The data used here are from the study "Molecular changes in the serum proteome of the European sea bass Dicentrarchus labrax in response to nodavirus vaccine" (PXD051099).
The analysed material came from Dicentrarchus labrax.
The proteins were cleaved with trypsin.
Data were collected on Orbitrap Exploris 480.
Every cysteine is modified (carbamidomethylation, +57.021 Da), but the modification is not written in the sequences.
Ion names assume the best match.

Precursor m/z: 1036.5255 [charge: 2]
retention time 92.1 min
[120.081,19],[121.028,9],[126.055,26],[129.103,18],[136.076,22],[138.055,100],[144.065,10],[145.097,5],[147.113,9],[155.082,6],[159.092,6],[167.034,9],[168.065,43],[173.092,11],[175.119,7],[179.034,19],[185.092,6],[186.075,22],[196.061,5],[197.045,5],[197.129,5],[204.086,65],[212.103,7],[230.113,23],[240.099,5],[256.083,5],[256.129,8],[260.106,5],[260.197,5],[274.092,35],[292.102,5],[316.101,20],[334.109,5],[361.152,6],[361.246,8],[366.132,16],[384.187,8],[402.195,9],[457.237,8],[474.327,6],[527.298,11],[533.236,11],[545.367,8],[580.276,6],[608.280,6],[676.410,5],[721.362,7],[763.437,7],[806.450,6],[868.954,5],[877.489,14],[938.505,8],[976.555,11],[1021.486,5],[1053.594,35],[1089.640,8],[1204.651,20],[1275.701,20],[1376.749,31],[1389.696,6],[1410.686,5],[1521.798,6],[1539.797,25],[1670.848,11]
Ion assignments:
m/z 147.113: y1 +K
m/z 260.197: y2 +L
m/z 361.246: y3 +T
m/z 474.327: y4 +L
m/z 545.367: y5 +A
m/z 676.410: y6 +M
m/z 763.437: y7 +S
m/z 877.489: y8 +N
m/z 976.555: y9 +V
m/z 1089.640: y10 +L
m/z 1204.651: y11 +D
m/z 1275.701: y12 +A
m/z 1376.749: y13 +T
m/z 1539.797: y14 +Y
m/z 1670.848: y15 +M
m/z 173.092: b2 +AT
m/z 402.195: b4 +TQ
m/z 533.236: b5 +M
m/z 129.103: y1-H2O
m/z 1521.798: y14-H2O
m/z 155.082: b2-H2O
m/z 256.129: b3-H2O
m/z 384.187: b4-H2O
m/z 145.097: a2
m/z 361.152: int TQM
m/z 136.076: immonium Y
Call: ATTQMYTADLVNSMALTLK, almost certain, 99%
Elemental formula: C89H150N22O30S2
Calculated monoisotopic mass: 2071.0330 Da
Error: +1.7 ppm
Explained intensity: 33%
Bonds covered: 16 of 18
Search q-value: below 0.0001
Source protein: Apolipoprotein Ba (apoba, A0A8C4DSJ0)
Protein's organism: Dicentrarchus labrax
Order not shown by the fragments: A1-T2, T3-Q4